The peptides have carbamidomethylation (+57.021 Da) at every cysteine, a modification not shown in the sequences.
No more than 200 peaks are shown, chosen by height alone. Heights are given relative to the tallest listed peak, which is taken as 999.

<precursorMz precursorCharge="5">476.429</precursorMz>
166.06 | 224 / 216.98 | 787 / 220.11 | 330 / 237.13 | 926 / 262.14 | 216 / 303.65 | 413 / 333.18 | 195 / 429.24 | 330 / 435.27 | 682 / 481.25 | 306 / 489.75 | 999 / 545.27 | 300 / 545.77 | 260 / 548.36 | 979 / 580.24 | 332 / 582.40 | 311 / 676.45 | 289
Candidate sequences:
  VHYYHADSGELQVNRFEADK (0.90)
Modifications: none
Calculated monoisotopic mass: 2377.1087 Da
Cleavages seen: 5 of 19
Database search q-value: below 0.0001
Species: Streptococcus mutans
Precursor neutral mass: 2377.109 Da
Order taken from the database: V1-H2, Y3-E10, L11-Q12, V13-E17, D19-K20
Marked peaks: 262.14 (y2 +DK) | 333.18 (y3 +A) | 489.75 (y8++) | 237.13 (b2 +VH) | 580.24 (b10++) | 545.27 (y9-NH3++) | 545.77 (y9-NH3++ 13C)

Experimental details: Derived from Streptococcus mutans serotype C. Conditions of this sample: material: cytoplasmic membrane; medium: Terleckyj defined medium; genotype: srtA deletion. Digestion was done with trypsin. Acquisition was done on Q Exactive HF.